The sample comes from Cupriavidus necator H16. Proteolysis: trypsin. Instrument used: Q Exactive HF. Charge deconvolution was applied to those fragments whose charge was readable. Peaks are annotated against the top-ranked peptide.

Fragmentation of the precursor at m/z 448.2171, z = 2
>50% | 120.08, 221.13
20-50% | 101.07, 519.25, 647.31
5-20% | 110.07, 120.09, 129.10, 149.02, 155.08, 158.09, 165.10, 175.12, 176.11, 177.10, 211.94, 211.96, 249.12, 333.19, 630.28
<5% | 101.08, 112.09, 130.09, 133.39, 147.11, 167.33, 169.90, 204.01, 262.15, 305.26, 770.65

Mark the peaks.
175.12: y1 +R | 262.15: y2 +S | 333.19: y3 +A | 519.25: y5 +AD | 647.31: y6 +Q | 249.12: b2 +TF | 158.09: y1-NH3 | 630.28: y6-NH3 | 221.13: a2 | 101.07: immonium Q | 112.09: immonium R-NH3 | 120.08: immonium F

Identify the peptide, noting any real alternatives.
TFQADASR, 99%